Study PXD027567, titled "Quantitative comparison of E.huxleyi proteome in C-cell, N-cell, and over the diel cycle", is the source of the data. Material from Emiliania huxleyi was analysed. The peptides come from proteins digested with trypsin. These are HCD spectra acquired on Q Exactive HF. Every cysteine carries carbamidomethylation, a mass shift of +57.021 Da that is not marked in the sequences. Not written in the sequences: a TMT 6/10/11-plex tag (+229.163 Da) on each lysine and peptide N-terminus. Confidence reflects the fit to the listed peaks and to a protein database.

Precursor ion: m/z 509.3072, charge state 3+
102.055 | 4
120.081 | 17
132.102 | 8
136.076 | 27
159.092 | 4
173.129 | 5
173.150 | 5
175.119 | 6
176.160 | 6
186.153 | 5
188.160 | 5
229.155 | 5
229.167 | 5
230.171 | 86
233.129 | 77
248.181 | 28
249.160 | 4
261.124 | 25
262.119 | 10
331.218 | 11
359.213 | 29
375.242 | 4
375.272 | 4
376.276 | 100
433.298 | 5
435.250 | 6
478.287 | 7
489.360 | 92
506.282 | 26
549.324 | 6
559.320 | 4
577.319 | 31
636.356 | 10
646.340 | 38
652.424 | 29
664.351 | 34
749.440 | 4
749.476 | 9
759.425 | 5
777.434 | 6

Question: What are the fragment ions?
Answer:
ion	m/z
immonium E	102.06
immonium F	120.08
immonium Y	136.08
cleaved tag	230.17
internal PY-CO	233.13
internal PY	261.12
a1	331.22
b1	359.21
y4(2+)	375.24
y1	376.28
a2	478.29
y2	489.36
b2	506.28
a3	549.32
b3	577.32
a4	636.36
b4-H2O	646.34
y3	652.42
b4	664.35
a5	749.44
y4	749.48
b5-H2O	759.43
b5	777.43

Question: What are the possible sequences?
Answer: EFASLPYLK (0.99)

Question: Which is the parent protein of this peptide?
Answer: peptidylprolyl isomerase (EMIHUDRAFT_440955, R1F9L9), residues 184 to 192.